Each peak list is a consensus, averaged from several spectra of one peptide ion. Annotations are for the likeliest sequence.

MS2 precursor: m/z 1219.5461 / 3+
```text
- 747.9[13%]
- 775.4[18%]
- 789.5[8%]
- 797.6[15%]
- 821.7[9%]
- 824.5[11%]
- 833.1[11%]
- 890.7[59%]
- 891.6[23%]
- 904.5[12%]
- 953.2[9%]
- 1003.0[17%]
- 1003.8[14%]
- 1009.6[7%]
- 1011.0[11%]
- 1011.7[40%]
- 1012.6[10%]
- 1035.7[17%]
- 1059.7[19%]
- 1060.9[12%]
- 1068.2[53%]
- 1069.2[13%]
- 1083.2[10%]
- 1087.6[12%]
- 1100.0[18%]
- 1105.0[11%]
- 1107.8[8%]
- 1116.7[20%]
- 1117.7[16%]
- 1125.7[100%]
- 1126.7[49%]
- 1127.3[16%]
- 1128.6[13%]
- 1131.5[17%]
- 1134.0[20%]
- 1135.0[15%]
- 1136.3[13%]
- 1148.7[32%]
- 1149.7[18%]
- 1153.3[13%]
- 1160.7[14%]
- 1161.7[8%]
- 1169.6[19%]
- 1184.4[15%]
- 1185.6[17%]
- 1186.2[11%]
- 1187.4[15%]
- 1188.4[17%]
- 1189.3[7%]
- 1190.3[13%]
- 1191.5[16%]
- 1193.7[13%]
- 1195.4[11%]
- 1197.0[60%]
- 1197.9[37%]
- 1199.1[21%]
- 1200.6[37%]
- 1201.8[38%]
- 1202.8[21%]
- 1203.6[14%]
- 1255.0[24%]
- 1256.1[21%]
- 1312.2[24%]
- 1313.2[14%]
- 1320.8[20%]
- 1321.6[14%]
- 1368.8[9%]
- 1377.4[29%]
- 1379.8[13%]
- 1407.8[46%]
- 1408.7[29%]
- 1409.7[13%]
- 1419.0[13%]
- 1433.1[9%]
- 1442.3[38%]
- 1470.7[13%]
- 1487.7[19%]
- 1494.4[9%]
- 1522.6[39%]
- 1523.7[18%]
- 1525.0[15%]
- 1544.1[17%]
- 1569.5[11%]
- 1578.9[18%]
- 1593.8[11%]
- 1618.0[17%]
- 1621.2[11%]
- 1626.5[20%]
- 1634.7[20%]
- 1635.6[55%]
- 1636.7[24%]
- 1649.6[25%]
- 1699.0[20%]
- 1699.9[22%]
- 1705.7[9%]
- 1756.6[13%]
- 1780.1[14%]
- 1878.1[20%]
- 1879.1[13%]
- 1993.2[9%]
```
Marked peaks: b19++ 1125.7, b15++ 890.7, y14+ 1635.6, b18++ 1068.2, y12+ 1407.8, b17++ 1011.7, y13+ 1522.6, y9+ 1148.7, y12+ 13C 1408.7, b24++ 1377.4, y14+ 13C 1636.7, b22++ 1255.0, b29++ 1699.0, b28++ 1634.7, y11+ 1320.8, y13+ 13C 1523.7, y6+ 775.4, y9+ 13C 1149.7, y8+ 1035.7, y26++ 1544.1, b13++ 797.6, b11+ 1379.8, b12++ 747.9, y24++ 1419.0, y7+ 904.5, b14++ 833.1, b13+ 1593.8
Best candidate: AC(cam)EPIIHNFC(cam)HDVADNQIDSGDLMEC(cam)LIQNK
Probability correct: 99%
Bonds covered: 17 of 30
Protein match: Golgi apparatus protein 1 (Glg1, Q62638)
Organism: Rattus norvegicus

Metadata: Species: Rattus norvegicus. Peptides were fragmented with CID. Fragment masses are of low resolution, good to about 0.5 m/z.